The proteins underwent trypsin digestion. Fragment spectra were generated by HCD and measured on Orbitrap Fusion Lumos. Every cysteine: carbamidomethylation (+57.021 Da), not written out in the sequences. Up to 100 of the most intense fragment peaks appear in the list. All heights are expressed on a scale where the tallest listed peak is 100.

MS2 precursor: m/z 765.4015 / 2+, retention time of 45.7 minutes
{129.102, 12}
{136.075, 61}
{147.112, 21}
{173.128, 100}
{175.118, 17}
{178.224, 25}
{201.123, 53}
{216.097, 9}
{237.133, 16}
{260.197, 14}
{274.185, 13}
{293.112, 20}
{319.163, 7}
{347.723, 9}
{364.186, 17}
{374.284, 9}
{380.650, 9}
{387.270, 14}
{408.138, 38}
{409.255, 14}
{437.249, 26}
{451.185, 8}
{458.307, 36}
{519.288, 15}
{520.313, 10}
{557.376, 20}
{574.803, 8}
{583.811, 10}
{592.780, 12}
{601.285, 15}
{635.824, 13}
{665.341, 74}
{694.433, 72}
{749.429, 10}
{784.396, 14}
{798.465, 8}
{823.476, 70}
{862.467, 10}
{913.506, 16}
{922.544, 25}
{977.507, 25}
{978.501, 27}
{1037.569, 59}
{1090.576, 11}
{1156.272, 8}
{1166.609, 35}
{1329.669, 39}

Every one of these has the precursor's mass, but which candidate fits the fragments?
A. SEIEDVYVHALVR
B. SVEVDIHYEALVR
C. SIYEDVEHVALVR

(C)

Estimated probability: 99%
What each peak is:
173.128	a2
665.341	y11 2+
694.433	y6
823.476	y7
136.075	imm(Y)
1037.569	y9
201.123	b2
1329.669	y11
408.138	int(YED)
458.307	y4
1166.609	y10
922.544	y8
557.376	y5
293.112	int(YE)
175.118	y1
364.186	b3
237.133	int(HV)
519.288	y9 2+
387.270	y3
274.185	y2
583.811	y10 2+
347.723	y6 2+
574.803	y10-H2O 2+